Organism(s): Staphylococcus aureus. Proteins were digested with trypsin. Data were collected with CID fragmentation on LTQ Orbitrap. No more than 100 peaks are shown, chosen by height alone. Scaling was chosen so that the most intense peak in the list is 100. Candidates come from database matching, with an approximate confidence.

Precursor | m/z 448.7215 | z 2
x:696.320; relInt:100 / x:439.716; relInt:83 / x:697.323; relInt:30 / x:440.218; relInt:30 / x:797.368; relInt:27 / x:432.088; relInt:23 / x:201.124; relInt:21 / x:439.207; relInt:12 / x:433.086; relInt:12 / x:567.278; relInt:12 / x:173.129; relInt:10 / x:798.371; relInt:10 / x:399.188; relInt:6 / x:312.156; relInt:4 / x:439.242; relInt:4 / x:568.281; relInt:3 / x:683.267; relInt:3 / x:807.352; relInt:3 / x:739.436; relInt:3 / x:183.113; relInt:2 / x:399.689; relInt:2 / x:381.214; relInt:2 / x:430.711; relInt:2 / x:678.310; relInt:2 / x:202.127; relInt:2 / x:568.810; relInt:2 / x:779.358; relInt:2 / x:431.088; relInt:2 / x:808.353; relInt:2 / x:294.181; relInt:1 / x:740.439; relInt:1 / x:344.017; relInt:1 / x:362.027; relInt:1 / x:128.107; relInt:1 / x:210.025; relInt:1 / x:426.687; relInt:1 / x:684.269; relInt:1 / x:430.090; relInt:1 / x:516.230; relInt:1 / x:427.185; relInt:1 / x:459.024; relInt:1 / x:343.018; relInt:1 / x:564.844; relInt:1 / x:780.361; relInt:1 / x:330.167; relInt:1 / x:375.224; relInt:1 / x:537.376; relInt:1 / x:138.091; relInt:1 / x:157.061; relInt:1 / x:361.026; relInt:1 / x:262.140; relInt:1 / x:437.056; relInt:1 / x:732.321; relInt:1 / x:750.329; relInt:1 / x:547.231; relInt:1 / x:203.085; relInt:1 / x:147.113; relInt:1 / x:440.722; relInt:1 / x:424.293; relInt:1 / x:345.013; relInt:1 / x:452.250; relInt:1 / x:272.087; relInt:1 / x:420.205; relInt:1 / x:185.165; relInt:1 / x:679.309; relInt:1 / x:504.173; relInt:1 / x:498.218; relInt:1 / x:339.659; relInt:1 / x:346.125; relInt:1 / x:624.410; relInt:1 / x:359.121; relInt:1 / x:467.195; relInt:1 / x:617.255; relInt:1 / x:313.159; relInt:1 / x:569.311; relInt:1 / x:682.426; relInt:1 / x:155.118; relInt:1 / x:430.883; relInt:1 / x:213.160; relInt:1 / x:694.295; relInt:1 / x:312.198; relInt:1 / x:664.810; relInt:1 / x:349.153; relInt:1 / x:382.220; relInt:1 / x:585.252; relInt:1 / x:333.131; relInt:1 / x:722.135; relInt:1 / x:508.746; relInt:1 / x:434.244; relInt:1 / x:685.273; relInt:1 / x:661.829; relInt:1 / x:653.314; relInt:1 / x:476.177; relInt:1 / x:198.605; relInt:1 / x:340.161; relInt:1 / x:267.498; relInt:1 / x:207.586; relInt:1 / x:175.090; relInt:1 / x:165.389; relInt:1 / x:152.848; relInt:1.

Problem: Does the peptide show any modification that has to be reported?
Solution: No, none to report.

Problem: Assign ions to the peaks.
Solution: 147.113 [y1] | 294.181 [y2] | 381.214 [y3] | 452.250 [y4] | 567.278 [y5] | 696.320 [y6] | 797.368 [y7] | 399.188 [y7++] | 201.124 [b2] | 330.167 [b3] | 516.230 [b5] | 750.329 [b7] | 434.244 [y4-H2O] | 678.310 [y6-H2O] | 339.659 [y6-H2O++] | 779.358 [y7-H2O] | 183.113 [b2-H2O] | 312.156 [b3-H2O] | 498.218 [b5-H2O] | 585.252 [b6-H2O] | 732.321 [b7-H2O] | 173.129 [a2] | 439.716 [prec-H2O++] | 346.125 [int. TED] | 202.127 [b2 isotope] | 313.159 [b3-H2O isotope] | 340.161 [y6-H2O++ isotope] | 382.220 [y3 isotope] | 399.689 [y7++ isotope] | 440.218 [prec-H2O++ isotope] | 440.722 [prec-H2O++ 2nd isotope] | 568.281 [y5 isotope] | 679.309 [y6-H2O isotope] | 697.323 [y6 isotope] | 780.361 [y7-H2O isotope] | 798.371 [y7 isotope]

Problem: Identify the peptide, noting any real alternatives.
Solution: {"VTEDASFK": 0.99}

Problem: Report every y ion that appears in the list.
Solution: y1, y2, y3, y4, y5, y6 and y7.